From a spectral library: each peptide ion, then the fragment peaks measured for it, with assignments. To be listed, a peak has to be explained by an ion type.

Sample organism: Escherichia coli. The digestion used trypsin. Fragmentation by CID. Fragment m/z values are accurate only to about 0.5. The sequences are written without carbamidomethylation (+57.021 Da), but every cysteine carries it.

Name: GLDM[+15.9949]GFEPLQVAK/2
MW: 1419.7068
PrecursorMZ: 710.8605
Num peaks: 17
317.20 20 y3+
427.24 49 y4-H2O+
568.40 61 y10++
637.31 45 b6+
655.35 100 y6+
656.34 28 y6+ M+1
701.76 61 p-H2O++
766.24 54 b7+
767.26 26 b7+ M+1
784.42 93 y7+
931.56 33 y8+
976.48 27 b9+
1104.46 21 b10+
1203.63 53 b11+
1257.61 22 b12-NH3+
1274.68 32 b12+
1275.64 29 b12+ M+1
Posterior probability: 0.99

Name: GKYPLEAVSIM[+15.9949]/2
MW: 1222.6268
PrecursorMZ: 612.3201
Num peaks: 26
279.13 7 y2+
331.16 6 b3-H2O+
349.18 17 b3+
366.16 44 y3+
367.21 8 y3+ M+1
465.28 19 y4+
466.31 5 y4+ M+1
536.23 31 y5+
537.22 7 y5+ M+1
542.20 5 b5-NH3+
559.31 20 b5+
603.58 49 p-H2O++
665.31 10 y6+
666.48 5 y6+ M+1
688.38 36 b6+
689.40 10 b6+ M+1
759.41 27 b7+
858.46 100 b8+
859.40 39 b8+ M+1
875.43 43 y8+
876.45 13 y8+ M+1
945.51 16 b9+
1038.49 30 y9+
1039.47 13 y9+ M+1
1058.61 41 b10+
1059.57 17 b10+ M+1
Posterior probability: 0.99

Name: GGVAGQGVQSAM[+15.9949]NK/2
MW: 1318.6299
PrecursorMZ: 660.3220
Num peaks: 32
257.11 9 a4+
261.16 12 y2+
285.25 14 b4+
408.16 26 y3+
453.15 19 b6-NH3+
470.25 15 b6+
479.19 30 y4+
518.42 20 y10++
553.91 66 y11++
566.21 68 y5+
567.24 15 y5+ M+1
603.38 21 y12++
608.32 31 b8-H2O+
626.31 27 b8+
651.58 87 p-H2O++
677.28 14 y6-NH3+
694.35 72 y6+
695.28 17 y6+ M+1
736.41 14 b9-H2O+
754.46 36 b9+
793.39 17 y7+
841.43 16 b10+
850.42 100 y8+
851.40 28 y8+ M+1
912.49 18 b11+
978.50 19 y9+
1035.51 61 y10+
1036.58 24 y10+ M+1
1059.52 21 b12+
1060.53 16 b12+ M+1
1106.54 9 y11+
1173.61 8 b13+
Posterior probability: 0.99

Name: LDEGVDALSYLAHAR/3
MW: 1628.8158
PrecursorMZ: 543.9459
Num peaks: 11
229.11 13 b2+
358.14 4 b3+
397.12 3 b4-H2O+
409.33 3 y7++
496.25 4 b5-H2O+
514.15 7 b5+
558.77 18 y10++
608.34 8 y11++
637.00 34 y12++
701.58 100 y13++
759.05 27 y14++
Posterior probability: 0.99

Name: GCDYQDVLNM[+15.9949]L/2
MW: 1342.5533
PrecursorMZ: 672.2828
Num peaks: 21
262.11 8 y2-NH3+
393.11 62 y3+
394.00 9 y3+ M+1
496.15 10 b4+
506.25 81 y4+
507.25 13 y4+ M+1
605.33 14 y5+
624.13 41 b5+
625.11 10 b5+ M+1
663.16 38 p-H2O++
720.37 46 y6+
721.29 12 y6+ M+1
739.23 15 b6+
821.34 7 b7-NH3+
838.32 91 b7+
839.31 28 b7+ M+1
848.40 8 y7+
933.44 12 b8-H2O+
951.35 100 b8+
952.33 27 b8+ M+1
1065.42 11 b9+
Posterior probability: 0.99